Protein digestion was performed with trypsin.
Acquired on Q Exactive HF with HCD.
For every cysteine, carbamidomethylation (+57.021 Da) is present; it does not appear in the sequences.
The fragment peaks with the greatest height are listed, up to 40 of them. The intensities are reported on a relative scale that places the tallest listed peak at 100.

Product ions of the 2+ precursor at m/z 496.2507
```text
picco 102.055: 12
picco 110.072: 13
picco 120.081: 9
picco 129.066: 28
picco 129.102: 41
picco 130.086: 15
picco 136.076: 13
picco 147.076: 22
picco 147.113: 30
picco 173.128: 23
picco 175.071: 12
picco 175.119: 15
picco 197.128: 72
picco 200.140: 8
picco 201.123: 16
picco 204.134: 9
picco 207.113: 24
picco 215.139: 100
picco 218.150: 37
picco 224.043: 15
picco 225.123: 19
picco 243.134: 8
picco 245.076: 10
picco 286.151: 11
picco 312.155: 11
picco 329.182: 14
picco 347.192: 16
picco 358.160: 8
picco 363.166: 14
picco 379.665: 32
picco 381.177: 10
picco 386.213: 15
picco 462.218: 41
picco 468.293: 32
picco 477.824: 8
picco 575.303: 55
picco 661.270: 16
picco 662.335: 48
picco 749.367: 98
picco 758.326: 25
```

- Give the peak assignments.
  - 147.11: y1+
- 218.15: y2+
- 347.19: y3+
- 462.22: y4+
- 575.30: y5+
- 662.34: y6+
- 749.37: y7+
- 243.13: b2+
- 129.10: y1-H2O+
- 130.09: y1-NH3+
- 200.14: y2-H2O+
- 201.12: y2-NH3+
- 329.18: y3-H2O+
- 225.12: b2-H2O+
- 312.16: b3-H2O+
- 102.06: a1+
- 215.14: a2+
- 147.08: int(SS-CO)
- 175.07: int(SS)
- 245.08: int(DE)
- 358.16: int(LDE)

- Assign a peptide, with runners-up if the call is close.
  * ELSSLDEAK [confident]

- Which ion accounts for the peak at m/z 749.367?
  m/z 749.367, ion y7+, the last 7 residues (SSLDEAK), charge 1+.

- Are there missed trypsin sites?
  None present.